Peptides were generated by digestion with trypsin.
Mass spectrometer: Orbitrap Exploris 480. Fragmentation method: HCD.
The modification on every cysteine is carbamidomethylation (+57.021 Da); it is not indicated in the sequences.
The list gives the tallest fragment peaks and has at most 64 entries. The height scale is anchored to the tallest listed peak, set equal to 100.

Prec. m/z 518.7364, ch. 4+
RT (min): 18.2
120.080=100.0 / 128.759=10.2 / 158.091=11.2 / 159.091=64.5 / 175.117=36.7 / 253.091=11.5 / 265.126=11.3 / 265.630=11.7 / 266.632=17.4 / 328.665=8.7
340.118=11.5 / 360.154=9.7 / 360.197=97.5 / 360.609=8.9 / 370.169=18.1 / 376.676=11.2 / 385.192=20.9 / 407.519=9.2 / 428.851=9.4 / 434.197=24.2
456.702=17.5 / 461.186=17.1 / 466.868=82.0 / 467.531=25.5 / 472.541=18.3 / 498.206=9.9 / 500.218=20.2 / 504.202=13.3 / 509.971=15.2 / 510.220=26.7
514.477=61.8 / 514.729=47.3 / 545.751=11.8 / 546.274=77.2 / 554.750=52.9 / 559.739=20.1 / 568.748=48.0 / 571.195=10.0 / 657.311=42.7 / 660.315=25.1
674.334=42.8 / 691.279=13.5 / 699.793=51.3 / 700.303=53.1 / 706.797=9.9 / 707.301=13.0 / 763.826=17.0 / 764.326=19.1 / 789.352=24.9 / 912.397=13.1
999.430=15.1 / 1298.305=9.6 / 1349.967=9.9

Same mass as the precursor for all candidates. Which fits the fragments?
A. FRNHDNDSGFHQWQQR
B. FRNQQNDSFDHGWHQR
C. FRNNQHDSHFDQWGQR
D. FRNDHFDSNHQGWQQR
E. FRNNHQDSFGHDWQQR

Option C, FRNNQHDSHFDQWGQR.

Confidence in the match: near certain, 99%
Fragment matches: 175.117 is y1; 360.197 is y3; 546.274 is y4; 674.334 is y5; 789.352 is y6; 706.797 is y11^2; 266.632 is b4^2; 660.315 is b5; 912.397 is b7; 456.702 is b7^2; 999.430 is b8; 500.218 is b8^2; 568.748 is b9^2; 699.793 is b11^2; 466.868 is b11^3; 763.826 is b12^2; 158.091 is y1-NH3; 265.126 is y4-NH3^2; 657.311 is y5-NH3; 559.739 is b9-H2O^2; 691.279 is b11-NH3^2; 514.477 is parent-NH3^4; 253.091 is internal HD; 385.192 is internal RNN; 120.080 is imm. F; 159.091 is imm. W; 514.729 is parent-NH3^4 13C; 707.301 is y11^2 13C; 764.326 is b12^2 13C